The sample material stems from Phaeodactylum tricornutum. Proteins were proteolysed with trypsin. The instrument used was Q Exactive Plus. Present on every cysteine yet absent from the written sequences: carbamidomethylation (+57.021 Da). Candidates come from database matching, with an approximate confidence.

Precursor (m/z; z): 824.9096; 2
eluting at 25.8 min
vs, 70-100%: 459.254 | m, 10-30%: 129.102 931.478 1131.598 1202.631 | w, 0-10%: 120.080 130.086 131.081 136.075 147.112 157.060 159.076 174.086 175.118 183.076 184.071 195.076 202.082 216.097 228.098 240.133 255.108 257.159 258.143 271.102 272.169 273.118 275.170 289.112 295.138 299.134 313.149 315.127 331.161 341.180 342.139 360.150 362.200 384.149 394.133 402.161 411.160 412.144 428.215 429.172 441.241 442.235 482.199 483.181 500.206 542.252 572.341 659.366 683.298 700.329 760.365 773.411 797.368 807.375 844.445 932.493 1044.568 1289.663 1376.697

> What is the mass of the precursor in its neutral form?
The m/z less the proton mass (1.00728), all multiplied by 2, is 1647.805 Da.

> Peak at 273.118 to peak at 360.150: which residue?
A residue mass of 87.032, that of serine (S), matches the observed gap of 87.032.

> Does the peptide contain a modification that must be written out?
None.

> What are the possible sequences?
ASNSSASLSANSLPSQK - 0.99

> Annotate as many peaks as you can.
y1 +K (147.11) | y2 +Q (275.17) | y3 +S (362.20) | y4 +P (459.25) | y5 +L (572.34) | y6 +S (659.37) | y7 +N (773.41) | y8 +A (844.45) | y9 +S (931.48) | y10 +L (1044.57) | y11 +S (1131.60) | y12 +A (1202.63) | y13 +S (1289.66) | y14 +S (1376.70) | b2 +AS (159.08) | b3 +N (273.12) | b4 +S (360.15) | y1-H2O (129.10) | y1-NH3 (130.09) | y2-H2O (257.16) | y2-NH3 (258.14) | y4-H2O (441.24) | b3-H2O (255.11) | b4-H2O (342.14) | b5-H2O (429.17) | b6-H2O (500.21) | b8-H2O (700.33) | a2 (131.08) | int(SN-CO) (174.09) | int(SN-H2O) (184.07) | int(SN) (202.08) | int(SQ) (216.10) | int(SNS-H2O) (271.10) | int(SNS) (289.11) | int(PSQ-H2O) (295.14) | int(PSQ) (313.15)

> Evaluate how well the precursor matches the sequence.
Calc. m/z 824.9105, error -1.1 ppm.

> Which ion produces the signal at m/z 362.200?
The ion y3 accounts for m/z 362.200: the last 3 residues (SQK), charge 1+.

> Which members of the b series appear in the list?
b2, b3 and b4.